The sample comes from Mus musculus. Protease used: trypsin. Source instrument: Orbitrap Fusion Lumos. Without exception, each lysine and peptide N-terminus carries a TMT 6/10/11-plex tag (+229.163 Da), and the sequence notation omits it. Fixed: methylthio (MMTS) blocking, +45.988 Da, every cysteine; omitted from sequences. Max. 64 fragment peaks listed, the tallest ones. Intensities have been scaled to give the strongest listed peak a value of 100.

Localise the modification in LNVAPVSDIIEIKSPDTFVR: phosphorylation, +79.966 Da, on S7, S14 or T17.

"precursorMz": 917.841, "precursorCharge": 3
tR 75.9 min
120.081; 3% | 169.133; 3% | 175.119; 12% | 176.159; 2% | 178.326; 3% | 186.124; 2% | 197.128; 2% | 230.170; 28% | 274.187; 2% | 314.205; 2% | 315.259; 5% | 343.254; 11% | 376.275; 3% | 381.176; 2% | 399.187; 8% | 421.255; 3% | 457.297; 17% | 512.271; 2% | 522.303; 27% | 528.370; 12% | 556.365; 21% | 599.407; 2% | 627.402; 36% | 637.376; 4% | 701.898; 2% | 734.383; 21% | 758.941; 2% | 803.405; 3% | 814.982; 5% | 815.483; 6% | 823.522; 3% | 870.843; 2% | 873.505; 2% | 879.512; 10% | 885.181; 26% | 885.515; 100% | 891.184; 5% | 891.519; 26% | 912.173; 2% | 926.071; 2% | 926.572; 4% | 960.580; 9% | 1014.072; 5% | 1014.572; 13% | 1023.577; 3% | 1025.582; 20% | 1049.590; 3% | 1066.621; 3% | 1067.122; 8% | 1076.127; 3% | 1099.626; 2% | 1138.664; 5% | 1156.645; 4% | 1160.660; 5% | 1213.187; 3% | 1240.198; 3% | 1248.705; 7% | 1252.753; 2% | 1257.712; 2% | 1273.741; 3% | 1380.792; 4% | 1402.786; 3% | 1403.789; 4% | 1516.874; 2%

On the basis of y4+ at 522.303 and y6+ at 734.383, the site that fits is S14, not T17. Ion(s) b8+ at 1025.582, b9+ at 1138.664 and b11+ at 1380.792: match for S14, no match for S7. S14 bears the modification, and the peptide is LNVAPVSDIIEIKS(ph)PDTFVR.

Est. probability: 99%
Fragment annotation:
627.402 b4+
230.170 cleaved tag
522.303 y4+
885.181 p-H3PO4+++
556.365 b3+
734.383 y6+
1025.582 b8+
457.297 b2+
528.370 a3+
175.119 y1+
343.254 b1+
960.580 b14-H3PO4++
399.187 PVSD internal
815.483 y12-H3PO4++ M+1
1138.664 b9+
315.259 a1+
1160.660 y8-H3PO4+
1014.072 y16-H3PO4++
814.982 y12-H3PO4++
1403.789 y10-H3PO4+ M+1
637.376 y9-H3PO4++
926.572 b13++ M+1
1380.792 b11+
803.405 y7-H3PO4+
1049.590 b15-NH3++
823.522 b6+
1402.786 y10-H3PO4+
1066.621 b16-H3PO4++
120.081 imm(F)
1273.741 y9-H3PO4+
421.255 y3+
169.133 PV-CO internal
599.407 a4+
512.271 PVSDI internal
912.173 p-NH3+++
926.071 b13++
197.128 PV internal
274.187 y2+
701.898 y10-H3PO4++